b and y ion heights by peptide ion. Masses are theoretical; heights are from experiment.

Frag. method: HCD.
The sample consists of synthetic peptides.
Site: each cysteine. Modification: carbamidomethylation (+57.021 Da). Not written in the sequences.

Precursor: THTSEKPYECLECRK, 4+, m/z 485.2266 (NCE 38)
• 147.113 6% = y1
• 232.126 9% = y3^2+
• 239.114 100% = b2
• 303.214 6% = y2
• 340.162 18% = b3
• 353.189 3% = y5^2+
• 418.858 16% = y9^3+
• 427.194 6% = b4
• 433.205 17% = y6^2+
• 463.245 46% = y3
• 472.727 3% = b8^2+
• 497.726 15% = y7^2+
• 533.582 1% = y12^3+
• 537.249 6% = b9^2+
• 556.236 8% = b5
• 579.258 37% = y8^2+
• 592.287 48% = y4
• 617.264 1% = b10^2+
• 627.784 54% = y9^2+
• 684.331 3% = b6
• 691.831 6% = y10^2+
• 705.371 26% = y5
• 799.869 3% = y12^2+
• 865.402 33% = y6
• 994.444 30% = y7
• 1157.508 16% = y8
• 1254.561 10% = y9

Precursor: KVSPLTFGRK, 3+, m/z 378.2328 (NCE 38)
• 147.113 9% = y1
• 228.171 10% = b2
• 254.156 10% = y4^2+
• 303.214 4% = y2
• 304.679 3% = y5^2+
• 315.203 54% = b3
• 360.235 62% = y3
• 409.748 5% = y7^2+
• 412.255 20% = b4
• 453.264 2% = y8^2+
• 507.304 94% = y4
• 525.340 8% = b5
• 608.352 100% = y5
• 721.436 28% = y6
• 818.488 10% = y7

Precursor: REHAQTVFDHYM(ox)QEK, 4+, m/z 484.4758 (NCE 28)
• 147.113 34% = y1
• 212.109 50% = b3^2+
• 247.627 28% = b4^2+
• 276.155 6% = y2
• 286.151 11% = b2
• 311.656 81% = b5^2+
• 357.660 8% = y5^2+
• 362.177 34% = b9^3+
• 362.180 34% = b6^2+
• 404.214 9% = y3
• 407.863 35% = b10^3+
• 411.714 17% = b7^2+
• 423.210 100% = b3
• 426.189 29% = y6^2+
• 462.218 18% = b11^3+
• 481.219 6% = y11^3+
• 494.247 40% = b4
• 511.230 16% = b12^3+
• 542.762 56% = b9^2+
• 551.249 22% = y4
• 553.916 9% = b13^3+
• 557.237 43% = y8^2+
• 596.930 8% = b14^3+
• 606.771 33% = y9^2+
• 611.292 17% = b10^2+
• 622.306 12% = b5
• 657.295 95% = y10^2+
• 714.313 31% = y5
• 721.324 19% = y11^2+
• 723.353 5% = b6
• 756.843 6% = y12^2+
• 766.341 10% = b12^2+
• 822.422 5% = b7
• 830.370 11% = b13^2+
• 851.372 5% = y6
• 1084.517 4% = b9
• 1113.467 5% = y8

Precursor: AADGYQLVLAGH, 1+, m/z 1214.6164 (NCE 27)
• 156.077 12% = y1
• 213.098 16% = y2
• 284.135 16% = y3
• 315.130 3% = b4
• 397.219 85% = y4
• 478.193 9% = b5
• 496.288 52% = y5
• 606.252 32% = b6
• 609.372 32% = y6
• 719.336 75% = b7
• 737.430 15% = y7
• 818.404 100% = b8
• 900.494 4% = y8
• 931.488 64% = b9
• 957.515 35% = y9
• 1002.525 42% = b10
• 1059.547 30% = b11
• 1072.542 14% = y10

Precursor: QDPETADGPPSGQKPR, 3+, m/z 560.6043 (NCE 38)
• 175.119 24% = y1
• 244.093 18% = b2
• 272.172 26% = y2
• 341.146 6% = b3
• 385.219 11% = y7^2+
• 433.746 35% = y8^2+
• 462.257 25% = y9^2+
• 555.289 6% = y11^2+
• 571.236 6% = b5
• 585.347 15% = y5
• 605.812 9% = y12^2+
• 672.379 25% = y6
• 718.860 11% = y14^2+
• 769.432 100% = y7
• 866.484 23% = y8
• 923.506 30% = y9
• 1038.533 11% = y10
• 1210.617 7% = y12

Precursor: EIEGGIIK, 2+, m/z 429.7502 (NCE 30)
• 147.113 68% = y1
• 243.134 11% = b2
• 244.166 2% = y5^2+
• 260.197 56% = y2
• 373.281 4% = y3
• 430.302 37% = y4
• 487.324 73% = y5
• 616.366 100% = y6

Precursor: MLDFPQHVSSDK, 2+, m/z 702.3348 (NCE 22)
• 147.113 14% = y1
• 245.132 30% = b2
• 262.140 4% = y2
• 349.172 5% = y3
• 360.159 63% = b3
• 436.204 21% = y4
• 449.225 12% = y8^2+
• 507.227 17% = b4
• 522.759 42% = y9^2+
• 535.272 8% = y5
• 580.273 55% = y10^2+
• 604.280 3% = b5
• 629.282 3% = b11^2+
• 636.815 21% = y11^2+
• 672.331 11% = y6
• 732.339 3% = b6
• 800.390 6% = y7
• 869.397 5% = b7
• 897.442 100% = y8
• 968.466 16% = b8
• 1044.511 25% = y9
• 1055.498 3% = b9
• 1159.538 43% = y10
• 1257.557 9% = b11
• 1272.622 4% = y11

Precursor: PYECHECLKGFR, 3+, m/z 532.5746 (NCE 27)
• 175.119 3% = y1
• 261.123 14% = b2
• 310.698 1% = y5^2+
• 322.187 1% = y2
• 344.131 2% = b5^2+
• 379.209 12% = y3
• 390.166 6% = b3
• 390.713 6% = y6^2+
• 408.653 6% = b6^2+
• 455.234 7% = y7^2+
• 488.668 6% = b7^2+
• 507.304 10% = y4
• 523.764 22% = y8^2+
• 545.210 1% = b8^2+
• 550.197 2% = b4
• 603.779 32% = y9^2+
• 609.258 2% = b9^2+
• 620.388 5% = y5
• 668.300 74% = y10^2+
• 687.255 3% = b5
• 711.302 1% = b11^2+
• 749.832 100% = y11^2+
• 780.419 9% = y6
• 816.298 3% = b6
• 909.461 6% = y7
• 976.329 1% = b7
• 1046.520 2% = y8
• 1089.413 1% = b8
• 1206.551 1% = y9